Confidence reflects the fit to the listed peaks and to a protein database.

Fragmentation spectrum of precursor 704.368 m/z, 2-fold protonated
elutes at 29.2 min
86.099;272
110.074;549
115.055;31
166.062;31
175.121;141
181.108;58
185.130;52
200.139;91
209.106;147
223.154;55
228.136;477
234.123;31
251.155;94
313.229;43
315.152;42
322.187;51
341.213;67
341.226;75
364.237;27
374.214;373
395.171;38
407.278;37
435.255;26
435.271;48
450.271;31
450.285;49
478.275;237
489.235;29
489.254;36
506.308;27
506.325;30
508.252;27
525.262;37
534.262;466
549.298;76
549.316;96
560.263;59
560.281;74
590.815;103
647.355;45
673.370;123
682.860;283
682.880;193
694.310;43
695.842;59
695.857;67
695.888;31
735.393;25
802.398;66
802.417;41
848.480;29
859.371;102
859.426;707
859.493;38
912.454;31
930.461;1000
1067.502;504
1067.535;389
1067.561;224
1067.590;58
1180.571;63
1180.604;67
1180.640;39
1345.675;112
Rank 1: (carb)-ALLHAGEIADQAR (confidence 0.80)
Observed mass: 1406.721 Da
Annotated peaks: 86.099 is immonium L/I, 110.074 is immonium H, 175.121 is y1, 185.130 is IA internal, 200.139 is a2, 228.136 is b2, 313.229 is a3, 322.187 is LHA internal, 341.213 is b3, 364.237 is LLH internal, 374.214 is y3, 395.171 is HAGE internal, 435.271 is LLHA internal, 450.285 is a4, 478.275 is b4, 489.235 is y4, 525.262 is y10-H2O 2+, 534.262 is y10 2+, 549.316 is b5, 560.281 is y5, 590.815 is y11 2+, 647.355 is y12 2+, 673.370 is y6, 695.857 is parent-NH3 2+, 735.393 is b7, 802.398 is y7, 859.426 is y8, 912.454 is y9-H2O, 930.461 is y9, 1067.535 is y10, 1180.604 is y11

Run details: The sample was taken from Streptomyces globisporus. Experimental condition: material: mycelium; setting: rhizosphere isolate of wild medicinal plants; medium: ISP-4 broth; time: 3 days growth; extract: intracellular proteins, tryptic digest. The digestion used trypsin. Acquired on TripleTOF 5600.